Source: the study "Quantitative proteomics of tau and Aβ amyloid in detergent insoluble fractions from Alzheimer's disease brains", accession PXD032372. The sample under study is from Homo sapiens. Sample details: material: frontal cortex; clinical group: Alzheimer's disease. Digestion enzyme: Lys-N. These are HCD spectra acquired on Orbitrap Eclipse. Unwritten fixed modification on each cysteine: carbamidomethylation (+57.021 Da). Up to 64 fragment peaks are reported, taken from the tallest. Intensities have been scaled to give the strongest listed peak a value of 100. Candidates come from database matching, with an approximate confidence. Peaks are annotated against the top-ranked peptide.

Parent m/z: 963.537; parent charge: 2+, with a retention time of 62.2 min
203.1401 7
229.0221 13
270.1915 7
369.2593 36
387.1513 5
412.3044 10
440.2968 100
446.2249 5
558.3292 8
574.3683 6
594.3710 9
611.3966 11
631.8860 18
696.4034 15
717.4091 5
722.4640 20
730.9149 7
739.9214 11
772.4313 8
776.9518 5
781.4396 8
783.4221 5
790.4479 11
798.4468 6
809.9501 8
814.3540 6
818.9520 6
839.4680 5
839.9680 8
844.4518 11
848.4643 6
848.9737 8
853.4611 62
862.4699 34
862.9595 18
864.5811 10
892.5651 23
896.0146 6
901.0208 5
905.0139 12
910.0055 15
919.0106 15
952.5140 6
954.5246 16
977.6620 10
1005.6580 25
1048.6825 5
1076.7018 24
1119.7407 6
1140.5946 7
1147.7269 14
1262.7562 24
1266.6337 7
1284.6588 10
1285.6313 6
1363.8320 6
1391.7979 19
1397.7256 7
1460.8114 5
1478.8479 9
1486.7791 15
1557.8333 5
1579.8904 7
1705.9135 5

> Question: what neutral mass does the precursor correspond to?
The calculation (m/z − 1.00728) × 2 returns 1925.059 Da.

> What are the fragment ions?
y2 = 203.1401; y16 = 1486.7791; y17 = 1557.8333; b2 = 270.1915; b3 = 369.2593; b4 = 440.2968; b6 = 594.3710; b7 = 722.4640; b9 = 892.5651; b10 = 1005.6580; b11 = 1076.7018; b12 = 1147.7269; b12^2 = 574.3683; b13 = 1262.7562; b13^2 = 631.8860; b14 = 1391.7979; b14^2 = 696.4034; b15 = 1478.8479; b15^2 = 739.9214; b16 = 1579.8904; b16^2 = 790.4479; b17^2 = 818.9520; b18^2 = 862.4699; b19^2 = 919.0106; b15-18 = 1460.8114; b15-18^2 = 730.9149; b16-18^2 = 781.4396; b17-18^2 = 809.9501; b18-18 = 1705.9135; b18-18^2 = 853.4611; b19-18^2 = 910.0055; a4 = 412.3044; a9 = 864.5811; a10 = 977.6620; a12 = 1119.7407; p-18^2 = 954.5246; int AADE = 387.1513

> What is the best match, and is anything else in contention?
1) RIVAPGKGILAADESTGSIA (confidence 99%)